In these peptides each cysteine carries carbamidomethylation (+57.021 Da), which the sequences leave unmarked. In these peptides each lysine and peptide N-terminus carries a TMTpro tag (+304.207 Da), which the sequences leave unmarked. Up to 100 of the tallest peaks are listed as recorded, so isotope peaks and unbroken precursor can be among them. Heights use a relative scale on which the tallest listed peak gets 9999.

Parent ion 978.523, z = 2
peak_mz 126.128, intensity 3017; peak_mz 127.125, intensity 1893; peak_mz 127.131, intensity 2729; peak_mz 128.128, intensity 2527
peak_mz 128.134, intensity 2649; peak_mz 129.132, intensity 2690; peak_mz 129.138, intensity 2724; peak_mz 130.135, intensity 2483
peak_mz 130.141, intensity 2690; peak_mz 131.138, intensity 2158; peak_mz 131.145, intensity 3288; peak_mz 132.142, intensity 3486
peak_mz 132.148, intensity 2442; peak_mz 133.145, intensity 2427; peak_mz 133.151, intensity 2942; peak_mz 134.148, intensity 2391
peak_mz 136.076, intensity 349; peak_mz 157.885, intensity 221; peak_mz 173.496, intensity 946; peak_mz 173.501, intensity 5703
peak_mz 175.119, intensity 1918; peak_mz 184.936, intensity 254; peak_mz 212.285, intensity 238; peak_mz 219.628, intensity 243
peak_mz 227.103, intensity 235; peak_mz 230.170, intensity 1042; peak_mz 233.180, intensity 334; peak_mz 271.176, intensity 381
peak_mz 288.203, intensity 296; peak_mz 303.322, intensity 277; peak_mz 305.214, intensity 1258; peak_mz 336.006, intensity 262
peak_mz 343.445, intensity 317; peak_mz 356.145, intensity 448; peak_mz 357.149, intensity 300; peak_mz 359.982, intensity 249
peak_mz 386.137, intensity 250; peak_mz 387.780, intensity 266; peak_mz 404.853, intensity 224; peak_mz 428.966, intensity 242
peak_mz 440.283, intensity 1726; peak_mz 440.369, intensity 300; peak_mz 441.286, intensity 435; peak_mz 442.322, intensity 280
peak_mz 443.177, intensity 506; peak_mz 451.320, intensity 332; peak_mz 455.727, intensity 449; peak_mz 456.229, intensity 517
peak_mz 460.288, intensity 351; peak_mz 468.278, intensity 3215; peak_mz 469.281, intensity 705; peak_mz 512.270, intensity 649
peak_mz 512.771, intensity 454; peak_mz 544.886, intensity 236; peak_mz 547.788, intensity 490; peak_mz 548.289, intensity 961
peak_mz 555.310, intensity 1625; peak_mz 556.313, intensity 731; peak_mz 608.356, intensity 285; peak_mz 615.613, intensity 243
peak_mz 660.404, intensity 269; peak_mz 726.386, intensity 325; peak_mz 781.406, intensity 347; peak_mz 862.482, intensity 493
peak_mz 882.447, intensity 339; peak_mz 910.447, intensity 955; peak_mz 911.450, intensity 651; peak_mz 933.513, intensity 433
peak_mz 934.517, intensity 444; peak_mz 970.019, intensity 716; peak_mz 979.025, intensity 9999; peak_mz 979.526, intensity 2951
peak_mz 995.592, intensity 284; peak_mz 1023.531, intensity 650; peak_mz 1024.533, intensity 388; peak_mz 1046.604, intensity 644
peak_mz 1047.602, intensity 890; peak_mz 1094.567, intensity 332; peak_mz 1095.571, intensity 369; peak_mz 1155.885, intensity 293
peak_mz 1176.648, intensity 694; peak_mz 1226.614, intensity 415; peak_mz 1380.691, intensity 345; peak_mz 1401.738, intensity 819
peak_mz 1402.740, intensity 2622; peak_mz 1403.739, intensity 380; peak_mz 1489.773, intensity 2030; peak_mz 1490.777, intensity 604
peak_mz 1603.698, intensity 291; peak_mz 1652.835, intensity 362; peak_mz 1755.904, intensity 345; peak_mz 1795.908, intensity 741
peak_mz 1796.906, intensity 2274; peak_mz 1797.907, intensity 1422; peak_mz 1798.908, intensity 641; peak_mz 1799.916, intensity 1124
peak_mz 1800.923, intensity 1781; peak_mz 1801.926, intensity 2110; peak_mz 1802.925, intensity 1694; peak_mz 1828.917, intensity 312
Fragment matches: 175.12 (y1 +R) | 288.20 (y2 +L) | 460.29 (y4 +TA) | 660.40 (y6 +TV) | 862.48 (y8 +MA) | 933.51 (y9 +A) | 1046.60 (y10 +I) | 1401.74 (y13 +PEE) | 468.28 (b1 +Y) | 555.31 (b2 +S) | 781.41 (b4 +PE) | 910.45 (b5 +E) | 1023.53 (b6 +I) | 1094.57 (b7 +A) | 271.18 (y2-NH3) | 440.28 (a1) | 882.45 (a5) | 970.02 (precursor-NH3++) | 356.15 (internal PEE) | 443.18 (internal SPEE) | 136.08 (immonium Y) | 305.21 (intact tag) | 126.13 (reporter ion) | 127.13 (reporter ion) | 127.13 (reporter ion) | 128.13 (reporter ion) | 128.13 (reporter ion) | 129.13 (reporter ion) | 129.14 (reporter ion) | 130.14 (reporter ion) | 130.14 (reporter ion) | 131.14 (reporter ion) | 131.15 (reporter ion) | 132.14 (reporter ion) | 132.15 (reporter ion) | 133.15 (reporter ion) | 133.15 (reporter ion) | 134.15 (reporter ion) | 441.29 (a1 isotope) | 469.28 (b1 isotope) | 556.31 (b2 isotope) | 911.45 (b5 isotope) | 934.52 (y9 isotope) | 1024.53 (b6 isotope) | 1095.57 (b7 isotope)
Top candidate: YSPEEIAMATVTALR - 99%
Modifications: only the fixed ones; Matched intensity: 55%; From protein: Fructose-bisphosphate aldolase C (Aldoc, P09117); Taxon: Rattus norvegicus; Precursor neutral mass: 1955.031 Da; Order not shown by the fragments: P3-E4, M8-A9, T10-V11, T12-A13

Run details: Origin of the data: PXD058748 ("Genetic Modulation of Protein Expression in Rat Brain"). Species sampled: Rattus norvegicus. Sample conditions: material: whole brain. Enzyme: trypsin. Which instrument and fragmentation? Orbitrap Fusion and HCD.